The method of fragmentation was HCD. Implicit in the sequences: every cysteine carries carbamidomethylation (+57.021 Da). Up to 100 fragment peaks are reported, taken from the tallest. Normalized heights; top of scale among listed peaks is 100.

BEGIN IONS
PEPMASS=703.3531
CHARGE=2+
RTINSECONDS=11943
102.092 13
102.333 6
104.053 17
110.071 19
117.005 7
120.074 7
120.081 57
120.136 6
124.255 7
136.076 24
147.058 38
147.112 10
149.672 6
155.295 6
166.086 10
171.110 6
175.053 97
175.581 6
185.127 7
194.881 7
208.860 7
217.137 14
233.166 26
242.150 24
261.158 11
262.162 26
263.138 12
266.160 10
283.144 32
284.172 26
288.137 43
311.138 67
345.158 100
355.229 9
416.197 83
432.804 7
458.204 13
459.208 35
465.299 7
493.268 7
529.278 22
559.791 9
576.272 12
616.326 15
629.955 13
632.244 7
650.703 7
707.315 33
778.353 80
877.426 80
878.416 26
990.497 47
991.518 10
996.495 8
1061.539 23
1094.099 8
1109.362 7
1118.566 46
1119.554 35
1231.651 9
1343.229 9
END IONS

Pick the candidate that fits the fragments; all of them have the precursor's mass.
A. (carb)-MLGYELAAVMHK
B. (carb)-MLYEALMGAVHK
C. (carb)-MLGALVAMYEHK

C, (carb)-MLGALVAMYEHK. Looking at matched b and y ions, we get 10 for A, 8 for B and 17 for C.

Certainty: 0.99
Fragment matches:
mz,ion
104.05,imm(M)
110.07,imm(H)
136.08,imm(Y)
147.06,a1
147.11,y1
175.05,b1
185.13,AL internal
242.15,LGA internal
266.16,y2-H2O
284.17,y2
288.14,b2
345.16,b3
416.20,b4
529.28,b5
559.79,y10++
576.27,y4
616.33,y11++
707.32,y5
778.35,y6
877.43,y7
990.50,y8
1061.54,y9
1118.57,y10
1231.65,y11